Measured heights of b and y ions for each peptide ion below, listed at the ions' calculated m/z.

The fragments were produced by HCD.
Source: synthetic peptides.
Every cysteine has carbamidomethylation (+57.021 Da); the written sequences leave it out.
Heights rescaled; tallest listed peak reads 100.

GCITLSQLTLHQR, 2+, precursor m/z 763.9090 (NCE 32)
* 1352.699(1) <b12>
* 1309.759(12) <y11>
* 1224.641(2) <b11>
* 1196.675(57) <y10>
* 1095.627(37) <y9>
* 982.543(100) <y8>
* 895.511(29) <y7>
* 873.450(2) <b8>
* 767.452(32) <y6>
* 760.366(2) <b7>
* 735.398(2) <y12^2+>
* 655.383(15) <y11^2+>
* 654.368(37) <y5>
* 598.841(11) <y10^2+>
* 553.320(18) <y4>
* 491.775(8) <y8^2+>
* 440.236(30) <y3>
* 432.191(27) <b4>
* 331.143(19) <b3>
* 303.178(16) <y2>
* 218.059(69) <b2>
* 175.119(10) <y1>

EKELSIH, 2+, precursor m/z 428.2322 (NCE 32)
* 598.320(20) <y5>
* 469.277(15) <y4>
* 387.187(3) <b3>
* 363.711(7) <y6^2+>
* 356.193(18) <y3>
* 269.161(11) <y2>
* 258.145(2) <b2>
* 156.077(100) <y1>

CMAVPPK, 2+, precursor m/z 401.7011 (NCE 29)
* 642.364(5) <y6>
* 511.324(8) <y5>
* 462.184(8) <b4>
* 440.287(5) <y4>
* 363.116(28) <b3>
* 341.218(100) <y3>
* 292.078(12) <b2>
* 244.166(23) <y2>
* 147.113(10) <y1>

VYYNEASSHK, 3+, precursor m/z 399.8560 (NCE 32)
* 935.422(30) <y8>
* 772.358(100) <y7>
* 658.315(48) <y6>
* 529.273(71) <y5>
* 468.215(7) <y8^2+>
* 458.236(89) <y4>
* 426.202(6) <b3>
* 371.204(36) <y3>
* 284.172(54) <y2>
* 263.139(33) <b2>
* 147.113(13) <y1>

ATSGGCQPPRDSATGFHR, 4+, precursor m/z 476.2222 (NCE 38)
* 890.411(6) <y8>
* 821.879(8) <y15^2+>
* 793.368(11) <y14^2+>
* 775.385(8) <y7>
* 764.857(6) <y13^2+>
* 688.353(3) <y6>
* 684.842(16) <y12^2+>
* 620.813(100) <y11^2+>
* 617.315(9) <y5>
* 572.286(18) <y10^2+>
* 523.760(4) <y9^2+>
* 516.268(16) <y4>
* 459.246(6) <y3>
* 414.211(2) <y11^3+>
* 312.178(9) <y2>
* 309.161(2) <y5^2+>
* 258.638(2) <y4^2+>
* 230.127(2) <y3^2+>
* 175.119(27) <y1>
* 173.092(11) <b2>

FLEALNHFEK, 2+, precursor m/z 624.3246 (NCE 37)
* 1100.573(14) <y9>
* 987.489(91) <y8>
* 972.494(3) <b8>
* 858.447(67) <y7>
* 825.425(9) <b7>
* 787.410(37) <y6>
* 674.326(46) <y5>
* 560.283(60) <y4>
* 550.790(7) <y9^2+>
* 494.248(8) <y8^2+>
* 461.239(9) <b4>
* 429.727(8) <y7^2+>
* 423.224(43) <y3>
* 394.208(3) <y6^2+>
* 390.202(24) <b3>
* 276.155(13) <y2>
* 261.160(100) <b2>
* 147.113(27) <y1>